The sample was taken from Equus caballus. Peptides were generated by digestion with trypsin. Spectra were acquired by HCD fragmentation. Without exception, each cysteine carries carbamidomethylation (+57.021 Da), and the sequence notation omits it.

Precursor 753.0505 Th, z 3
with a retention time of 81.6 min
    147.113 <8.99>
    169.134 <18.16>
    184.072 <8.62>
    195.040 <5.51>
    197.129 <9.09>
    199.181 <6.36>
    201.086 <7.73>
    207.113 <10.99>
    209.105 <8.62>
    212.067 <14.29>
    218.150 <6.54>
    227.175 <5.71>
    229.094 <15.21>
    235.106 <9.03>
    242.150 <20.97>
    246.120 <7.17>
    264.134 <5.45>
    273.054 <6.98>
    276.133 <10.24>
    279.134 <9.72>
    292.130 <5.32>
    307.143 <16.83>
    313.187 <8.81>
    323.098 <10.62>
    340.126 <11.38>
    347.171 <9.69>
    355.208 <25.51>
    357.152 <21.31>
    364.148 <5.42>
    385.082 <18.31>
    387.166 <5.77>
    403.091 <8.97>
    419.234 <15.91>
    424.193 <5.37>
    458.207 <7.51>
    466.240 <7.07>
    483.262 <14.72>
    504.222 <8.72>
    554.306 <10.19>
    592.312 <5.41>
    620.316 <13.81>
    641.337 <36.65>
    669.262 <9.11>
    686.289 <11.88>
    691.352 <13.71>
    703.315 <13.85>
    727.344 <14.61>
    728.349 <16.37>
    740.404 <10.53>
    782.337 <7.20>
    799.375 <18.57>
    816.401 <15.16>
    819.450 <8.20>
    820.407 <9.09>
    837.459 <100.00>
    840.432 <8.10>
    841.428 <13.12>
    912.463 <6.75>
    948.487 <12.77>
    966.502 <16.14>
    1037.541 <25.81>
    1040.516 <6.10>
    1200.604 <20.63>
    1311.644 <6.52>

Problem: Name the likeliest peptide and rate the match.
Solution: NNQFQALLQYAEPVSAQHAK
ID confidence: near certain, 99%

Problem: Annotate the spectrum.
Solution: 147.113 is y1, 218.150 is y2, 355.208 is y3, 483.262 is y4, 554.306 is y5, 641.337 is y6, 740.404 is y7, 837.459 is y8, 419.234 is y8^2, 966.502 is y9, 1037.541 is y10, 1200.604 is y11, 229.094 is b2, 357.152 is b3, 504.222 is b4, 703.315 is b6, 816.401 is b7, 466.240 is y4-NH3, 819.450 is y8-H2O, 948.487 is y9-H2O, 1311.644 is y12-NH3, 212.067 is b2-NH3, 340.126 is b3-NH3, 686.289 is b6-NH3, 799.375 is b7-NH3, 912.463 is b8-NH3, 1040.516 is b9-NH3, 169.134 is PV-CO internal, 197.129 is PV internal, 199.181 is LL-CO internal, 201.086 is AE internal, 207.113 is YA-CO internal, 209.105 is HA internal, 227.175 is LL internal, 235.106 is YA internal, 242.150 is LQ internal, 264.134 is QY-CO internal, 276.133 is QF internal, 292.130 is QY internal, 313.187 is QAL internal, 347.171 is FQA internal, 364.148 is YAE internal, 424.193 is SAQH internal, 620.316 is PVSAQH internal

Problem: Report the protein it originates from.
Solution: Polypyrimidine tract-binding protein 1 (PTBP1, A0A9L0S312), residues 366 to 385 (shared; other genes: 5).